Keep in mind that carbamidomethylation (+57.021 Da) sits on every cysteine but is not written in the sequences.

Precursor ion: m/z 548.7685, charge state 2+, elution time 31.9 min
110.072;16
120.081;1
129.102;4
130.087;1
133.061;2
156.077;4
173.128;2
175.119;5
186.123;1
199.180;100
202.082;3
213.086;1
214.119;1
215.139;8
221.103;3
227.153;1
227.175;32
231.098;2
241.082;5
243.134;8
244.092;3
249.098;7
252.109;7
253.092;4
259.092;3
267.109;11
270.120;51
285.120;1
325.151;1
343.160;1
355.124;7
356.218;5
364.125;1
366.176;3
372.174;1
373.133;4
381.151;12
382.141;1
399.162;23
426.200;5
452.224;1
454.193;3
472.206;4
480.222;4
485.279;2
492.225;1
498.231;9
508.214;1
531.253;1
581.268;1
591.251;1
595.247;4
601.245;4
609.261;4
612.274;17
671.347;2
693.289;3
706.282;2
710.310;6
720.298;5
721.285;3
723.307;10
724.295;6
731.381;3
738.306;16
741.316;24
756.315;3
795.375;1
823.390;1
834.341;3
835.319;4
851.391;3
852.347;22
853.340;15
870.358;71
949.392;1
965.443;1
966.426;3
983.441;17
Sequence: LLEENVEHN, 0.99
Modifications: none
Calculated monoisotopic mass: 1095.5197 Da
Error: +2.5 ppm
Bond coverage: 8 of 8
Protein: Probable helicase senataxin (SETX, Q7Z333)
Residues: 2236-2244
Observed mass: 1095.522 Da
Ions assigned: 110.072 = H immonium, 133.061 = y(1), 186.123 = internal NV-28, 199.180 = a(2), 214.119 = internal NV, 215.139 = internal LE-28, 227.175 = b(2), 231.098 = internal EE-28, 241.082 = internal EE-18, 243.134 = internal LE, 244.092 = internal EN, 249.098 = internal EH-18, 252.109 = y(2)-18, 253.092 = y(2)-17, 259.092 = internal EE, 267.109 = internal EH, 270.120 = y(2), 325.151 = internal ENV-18, 343.160 = internal ENV, 355.124 = internal EEN-18, 356.218 = b(3), 366.176 = internal VEH, 372.174 = internal LEE, 373.133 = internal EEN, 381.151 = y(3)-18, 399.162 = y(3), 472.206 = internal EENV, 480.222 = y(4)-18, 492.225 = y(8)^2+, 498.231 = y(4), 595.247 = y(5)-17, 612.274 = y(5), 723.307 = y(6)-18, 724.295 = y(6)-17, 741.316 = y(6), 852.347 = y(7)-18, 853.340 = y(7)-17, 870.358 = y(7), 983.441 = y(8)

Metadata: Sample organism: Homo sapiens. Fragmentation by HCD.